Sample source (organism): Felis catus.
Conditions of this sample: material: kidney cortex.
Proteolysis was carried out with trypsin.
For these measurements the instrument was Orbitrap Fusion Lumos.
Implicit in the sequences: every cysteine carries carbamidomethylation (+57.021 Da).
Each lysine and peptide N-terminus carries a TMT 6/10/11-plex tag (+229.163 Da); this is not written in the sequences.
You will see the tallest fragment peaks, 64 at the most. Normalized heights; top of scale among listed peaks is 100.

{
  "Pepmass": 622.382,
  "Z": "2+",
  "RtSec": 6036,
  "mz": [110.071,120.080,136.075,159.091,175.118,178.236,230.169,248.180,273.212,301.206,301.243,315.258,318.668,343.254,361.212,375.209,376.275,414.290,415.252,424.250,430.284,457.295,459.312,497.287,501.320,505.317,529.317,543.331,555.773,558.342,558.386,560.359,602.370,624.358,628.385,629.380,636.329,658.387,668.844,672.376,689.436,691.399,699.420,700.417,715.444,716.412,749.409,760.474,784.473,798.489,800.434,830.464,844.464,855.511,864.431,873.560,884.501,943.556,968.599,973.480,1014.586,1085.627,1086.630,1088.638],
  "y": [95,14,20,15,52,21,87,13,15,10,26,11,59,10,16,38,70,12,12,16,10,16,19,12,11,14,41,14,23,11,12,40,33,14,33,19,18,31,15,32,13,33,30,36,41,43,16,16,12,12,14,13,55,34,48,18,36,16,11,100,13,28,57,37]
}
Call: ALDVAVGITR
Confidence in the match: firm
Modified residues: only the fixed ones
Molecular formula: C52[13C]4H99N14[15N]O16
Explained intensity: 24%
Precursor neutral mass: 1242.749 Da
Order not shown by the fragments: none
Identified fragments:
  175.12 y1
  715.44 y7
  830.46 y8
  943.56 y9
  301.21 b1
  414.29 b2
  529.32 b3
  628.39 b4
  699.42 b5
  798.49 b6
  855.51 b7
  968.60 b8
  273.21 a1
  501.32 a3
  230.17 tag ion